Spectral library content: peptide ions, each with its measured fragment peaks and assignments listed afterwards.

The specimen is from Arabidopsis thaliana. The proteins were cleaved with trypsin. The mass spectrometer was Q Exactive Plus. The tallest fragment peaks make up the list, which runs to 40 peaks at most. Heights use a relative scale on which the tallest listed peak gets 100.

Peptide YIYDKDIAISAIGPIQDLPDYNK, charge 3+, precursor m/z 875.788
127.086:12 [internal-GP-CO]
129.102:22 [y1-H2O]
136.075:33 [Y immonium]
147.112:12 [y1]
155.080:22 [internal-GP]
183.149:33 [internal-PI-CO]
202.080:14
211.143:14 [internal-PI]
240.171:11
249.157:46 [a2]
261.154:20 [y2]
268.165:12 [internal-IGP]
277.154:27 [b2]
339.202:12 [internal-PIQ]
424.216:17 [y3]
454.233:13
511.254:10
582.799:12 [b10-H2O²⁺]
601.803:32 [y10²⁺]
630.309:14 [y11²⁺]
630.820:11
636.295:100 [y5]
642.353:11
749.390:23 [y6]
864.408:30 [y7]
901.452:11
911.443:11 [b7]
975.442:15 [y8-NH3]
982.477:26 [b8]
983.500:14
992.456:25 [y8]
1095.560:12 [b9]
1096.590:10
1105.527:11 [y9]
1202.596:46 [y10]
1203.625:26
1253.653:17 [b11]
1254.625:12
1259.613:48 [y11]
1261.611:11
P(correct): 99%

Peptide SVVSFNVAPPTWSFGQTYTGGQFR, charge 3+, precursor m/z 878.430
120.081:66 [F immonium]
129.102:14
130.065:35
136.075:23 [Y immonium]
141.102:13
159.091:38 [W immonium]
159.112:35 [a2]
175.118:22 [y1]
187.107:50 [b2]
286.178:16 [b3]
296.158:15 [internal-PPT]
322.186:13 [y2]
349.150:16 [internal-SFN]
355.194:13 [b4-H2O]
448.220:19 [internal-VSFN]
503.278:12
507.263:13 [y4]
551.254:14
564.285:45 [y5]
569.275:14
616.312:15 [b6-H2O]
665.339:62 [y6]
715.366:15 [b7-H2O]
733.380:21 [b7]
787.397:13 [b8-NH3]
804.414:12 [b8]
828.394:61 [y7]
906.420:18 [y16-H2O²⁺]
906.914:27 [y16-NH3²⁺]
907.429:19
915.420:98 [y16²⁺]
915.944:100
929.449:53 [y8]
1005.565:25
1057.490:18 [y9]
1114.535:45 [y10]
1115.523:28
1261.597:18 [y11]
1348.614:20 [y12]
1349.646:13
P(correct): 99%

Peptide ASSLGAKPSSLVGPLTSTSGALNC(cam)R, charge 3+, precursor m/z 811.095
120.080:37
127.086:16 [internal-GP-CO]
129.103:100
136.076:44
147.112:32
155.081:39 [internal-GP]
175.119:43 [y1]
183.150:43 [internal-PL-CO]
185.165:19 [internal-LV-CO]
201.123:16 [internal-SL]
211.143:29 [internal-PL]
213.160:16 [internal-LV]
228.098:17 [b3-H2O]
240.171:18
244.164:19
268.166:24 [internal-GPL]
294.183:19
312.189:21
335.150:51 [y2]
351.202:19
369.211:18 [internal-GPLT]
449.190:26 [y3]
562.274:22 [y4]
633.311:19 [y5]
639.318:20
669.404:19
690.335:67 [y6]
740.428:17
777.356:60 [y7]
878.418:54 [y8]
879.400:27
965.441:81 [y9]
999.559:30 [b11]
1066.504:84 [y10]
1067.492:57
1098.630:51 [b12]
1130.564:20
1155.646:43 [b13]
1276.615:17 [y12]
1333.624:18
P(correct): 99%

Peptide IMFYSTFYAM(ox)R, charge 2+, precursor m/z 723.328
104.052:7 [M immonium]
110.071:14
120.080:72 [F immonium]
129.102:20
133.085:7
136.075:91 [Y immonium]
147.111:11
169.132:74
175.118:24 [y1]
217.134:100 [a2]
235.103:8
235.141:14
244.163:11
245.129:72 [b2]
251.123:11
279.115:9 [internal-MF]
283.144:33
311.134:10
347.180:7
392.197:16 [b3]
393.189:8 [y3]
492.249:7
556.250:13 [y4]
639.321:10 [y5-CH4SO]
703.313:14 [y5]
706.390:8
740.362:13
796.471:11
804.370:11 [y6]
805.454:9
827.404:44 [y7-CH4SO]
864.427:8
891.396:36 [y7]
990.471:33
1054.468:20 [y8]
1055.450:9
1137.517:42
1138.537:27
1201.531:21 [y9]
1202.517:12
P(correct): 90%

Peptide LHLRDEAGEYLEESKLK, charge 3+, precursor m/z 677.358
120.081:28
129.102:61 [y1-H2O]
130.086:22 [y1-NH3]
136.075:100 [Y immonium]
147.113:40 [y1]
184.071:14
191.118:21
212.065:19
229.094:36
251.149:32 [b2]
260.198:20 [y2]
261.157:18
332.194:12
341.110:13
358.132:24
360.231:13
403.231:16
475.324:13 [y4]
511.252:43 [b9²⁺]
532.274:17
592.785:25 [b10²⁺]
593.295:14
604.370:22 [y5]
631.343:19
695.343:13
730.858:16
733.414:48 [y6]
746.376:54
747.365:20 [b6-NH3]
781.392:52
837.925:25
838.437:15
845.431:13
846.487:31 [y7]
890.455:21 [y15²⁺]
892.455:13 [b8]
902.446:14
1009.570:14 [y8]
1021.510:46 [b9]
1184.589:16 [b10]
P(correct): 99%

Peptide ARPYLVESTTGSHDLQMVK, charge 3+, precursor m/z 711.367
102.055:21 [E immonium]
104.053:20 [M immonium]
110.071:29 [H immonium]
129.103:69 [y1-H2O]
130.087:60 [y1-NH3]
136.076:13 [Y immonium]
147.112:100 [y1]
201.122:38 [internal-VE-CO]
211.117:54 [b2-NH3]
225.097:13 [internal-SH]
228.146:36 [b2]
229.118:19 [internal-VE]
246.182:39 [y2]
377.220:22 [y3]
415.232:16 [b7²⁺]
435.727:23 [y7²⁺]
488.261:16 [b4]
558.274:17 [y10²⁺]
601.343:60 [b5]
602.354:22
618.370:19 [y5]
700.408:49 [b6]
705.692:16 [precursor-NH3³⁺]
733.388:27 [y6]
753.380:15
757.868:47 [b14²⁺]
814.403:32 [b15²⁺]
822.914:17 [y15²⁺]
829.466:50 [b7]
870.455:29 [y7]
878.440:77 [b16²⁺]
916.482:21 [b8]
943.952:28 [b17²⁺]
957.495:13 [y8]
1014.499:43 [y9]
1017.541:19 [b9]
1115.536:24 [y10]
1116.557:13
1195.556:14
1262.627:15 [b12]
P(correct): 99%